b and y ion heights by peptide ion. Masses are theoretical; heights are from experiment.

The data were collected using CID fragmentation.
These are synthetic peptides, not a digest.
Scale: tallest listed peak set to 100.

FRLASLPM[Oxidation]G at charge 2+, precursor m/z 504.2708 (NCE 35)
"223.075","4" y2+;
"244.653","8" b4++;
"304.177","3" b2+;
"320.127","82" y3+;
"393.237","8" b7++;
"417.261","2" b3+;
"430.737","1" y8++;
"433.212","8" y4+;
"466.755","72" b8++;
"488.298","12" b4+;
"520.244","3" y5+;
"575.330","7" b5+;
"688.414","100" b6+;
"704.365","4" y7+;
"785.467","7" b7+

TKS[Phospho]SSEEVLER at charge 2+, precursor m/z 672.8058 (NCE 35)
"230.150","54" b2+;
"286.110","4" b5++;
"304.162","12" y2+;
"323.182","5" y5++;
"397.148","3" b3+;
"415.152","2" b7++;
"417.246","47" y3+;
"431.219","5" y7++;
"464.687","7" b8++;
"474.735","4" y8++;
"484.180","13" b4+;
"516.314","39" y4+;
"521.229","12" b9++;
"558.234","26" y9++;
"571.212","22" b5+;
"622.282","33" y10++;
"645.357","100" y5+;
"700.255","10" b6+;
"774.399","26" y6+;
"829.298","16" b7+;
"861.431","63" y7+;
"928.366","16" b8+;
"948.463","3" y8+;
"1041.450","12" b9+;
"1115.462","77" y9+;
"1170.493","15" b10+

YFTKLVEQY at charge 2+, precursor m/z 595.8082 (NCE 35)
"182.081","14" y1+;
"310.140","16" y2+;
"311.139","34" b2+;
"376.721","1" b6++;
"412.187","11" b3+;
"439.182","37" y3+;
"440.742","3" y7++;
"505.271","49" b8++;
"514.277","2" y8++;
"538.251","12" y4+;
"540.282","8" b4+;
"651.335","10" y5+;
"653.366","13" b5+;
"752.434","100" b6+;
"779.430","15" y6+;
"880.477","90" y7+;
"881.477","76" b7+;
"1009.535","48" b8+;
"1027.546","4" y8+

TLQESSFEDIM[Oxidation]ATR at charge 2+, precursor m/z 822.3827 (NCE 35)
"276.167","6" y2+;
"343.198","5" b3+;
"347.204","18" y3+;
"472.240","14" b4+;
"494.239","43" y4+;
"543.250","3" y9++;
"559.272","8" b5+;
"586.766","1" y10++;
"607.323","18" y5+;
"646.304","9" b6+;
"715.317","100" y12++;
"722.350","47" y6+;
"771.859","4" y13++;
"793.373","14" b7+;
"851.393","59" y7+;
"922.415","13" b8+;
"998.461","56" y8+;
"1037.442","13" b9+;
"1085.493","55" y9+;
"1150.526","23" b10+;
"1172.525","55" y10+;
"1297.562","14" b11+;
"1301.568","34" y11+;
"1368.599","8" b12+;
"1429.626","8" y12+;
"1469.646","11" b13+

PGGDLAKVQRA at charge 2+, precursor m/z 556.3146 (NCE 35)
"212.103","6" b3+;
"246.156","4" y2+;
"327.130","49" b4+;
"336.711","2" y6++;
"369.711","4" b8++;
"374.215","29" y3+;
"393.253","14" y7++;
"440.214","16" b5+;
"450.767","12" y8++;
"473.283","69" y4+;
"479.277","33" y9++;
"507.788","55" y10++;
"511.251","31" b6+;
"511.791","100" b10++;
"601.378","67" y5+;
"639.346","31" b7+;
"672.415","90" y6+;
"738.414","6" b8+;
"785.499","55" y7+;
"866.473","8" b9+;
"900.526","6" y8+;
"957.548","6" y9+;
"1014.569","12" y10+